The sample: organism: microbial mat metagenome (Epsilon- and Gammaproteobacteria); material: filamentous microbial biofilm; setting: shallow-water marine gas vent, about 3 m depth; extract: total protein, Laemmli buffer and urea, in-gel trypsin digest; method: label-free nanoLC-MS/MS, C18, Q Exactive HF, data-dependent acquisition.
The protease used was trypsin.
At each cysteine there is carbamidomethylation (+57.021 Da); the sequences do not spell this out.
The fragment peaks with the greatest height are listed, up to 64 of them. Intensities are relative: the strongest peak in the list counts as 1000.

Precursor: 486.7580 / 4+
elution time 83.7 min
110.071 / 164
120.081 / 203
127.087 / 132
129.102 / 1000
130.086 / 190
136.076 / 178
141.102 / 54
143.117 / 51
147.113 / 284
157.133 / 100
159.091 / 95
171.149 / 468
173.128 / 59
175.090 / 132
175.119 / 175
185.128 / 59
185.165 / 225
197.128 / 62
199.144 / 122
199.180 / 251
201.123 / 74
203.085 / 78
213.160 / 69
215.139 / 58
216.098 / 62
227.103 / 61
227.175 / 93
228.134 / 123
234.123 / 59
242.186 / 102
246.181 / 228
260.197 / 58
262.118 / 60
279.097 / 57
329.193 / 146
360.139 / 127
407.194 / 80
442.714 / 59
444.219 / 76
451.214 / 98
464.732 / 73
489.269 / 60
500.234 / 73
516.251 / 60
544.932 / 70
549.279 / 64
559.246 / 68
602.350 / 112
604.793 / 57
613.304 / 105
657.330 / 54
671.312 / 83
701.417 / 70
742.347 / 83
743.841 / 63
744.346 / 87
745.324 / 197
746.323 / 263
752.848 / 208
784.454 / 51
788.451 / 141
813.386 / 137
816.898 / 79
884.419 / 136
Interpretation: VVLKYDEN(+0.98)GHSVINEVK (weak, 50%) / VVIKYDEN(+0.98)GHSVINEVK (weak, 50%)
The I/L forms fit the peaks equally well.
Observed mass: 1943.003 Da
Assignments (best match): imm(H) (110.071); y1-H2O (129.102); y1-NH3 (130.086); imm(Y) (136.076); y1 (147.113); a2 (171.149); b2 (199.144); y2 (246.181); internal KYD (407.194); y4 (489.269); y14+++ (544.932); y10++ (549.279); y5 (602.350); y11-H2O++ (604.793); y12++ (671.312); y6 (701.417); y13-H2O++ (743.841); y13-H2O++ isotope (744.346); y13++ (752.848); y7 (788.451); y14++ (816.898)